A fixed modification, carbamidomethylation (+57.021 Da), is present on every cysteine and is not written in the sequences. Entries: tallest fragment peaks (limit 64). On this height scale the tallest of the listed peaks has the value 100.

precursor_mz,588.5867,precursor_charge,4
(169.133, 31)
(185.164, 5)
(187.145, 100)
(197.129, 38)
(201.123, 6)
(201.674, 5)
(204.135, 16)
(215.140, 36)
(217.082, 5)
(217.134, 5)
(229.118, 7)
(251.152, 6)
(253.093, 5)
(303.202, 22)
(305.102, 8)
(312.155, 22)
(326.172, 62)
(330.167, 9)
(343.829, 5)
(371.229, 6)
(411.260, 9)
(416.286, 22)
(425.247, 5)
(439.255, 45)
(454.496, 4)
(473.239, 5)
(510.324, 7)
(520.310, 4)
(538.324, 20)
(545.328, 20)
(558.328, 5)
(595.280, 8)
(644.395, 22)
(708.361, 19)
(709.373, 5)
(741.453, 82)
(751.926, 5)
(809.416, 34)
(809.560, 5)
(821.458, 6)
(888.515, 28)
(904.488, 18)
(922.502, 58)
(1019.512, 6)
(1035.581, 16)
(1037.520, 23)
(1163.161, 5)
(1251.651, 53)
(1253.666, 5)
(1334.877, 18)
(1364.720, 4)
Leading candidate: TLTAVHDAILTDLVFPVEIVGK
How sure: very strong, 99%
Alternatives: -
PTMs: none; Elemental formula: C109H179N25O32; Monoisotopic mass: 2350.3148 Da; Share of listed intensity explained: 79%; Neutral mass: 2350.318 Da
Peak assignments: 204.135 = y2 | 303.202 = y3 | 416.286 = y4 | 545.328 = y5 | 644.395 = y6 | 741.453 = y7 | 371.229 = y7²⁺ | 888.515 = y8 | 215.140 = b2 | 809.416 = b8 | 922.502 = b9 | 1035.581 = b10 | 1251.651 = b12 | 1364.720 = b13 | 197.129 = b2-H2O | 904.488 = b9-H2O | 187.145 = a2 | 201.123 = int DL-CO | 217.082 = int TD | 229.118 = int DL | 253.093 = int HD | 312.155 = int LTD-H2O | 326.172 = int PVE | 330.167 = int LTD | 439.255 = int PVEI | 473.239 = int FPVE | 538.324 = int PVEIV

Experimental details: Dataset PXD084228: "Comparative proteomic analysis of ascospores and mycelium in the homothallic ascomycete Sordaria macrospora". The sample derives from Sordaria macrospora. Sample conditions: genotype: wild type; medium: SWG medium. Proteolysis: trypsin. The mass spectrometer used was Q Exactive HF, with HCD as the fragmentation method.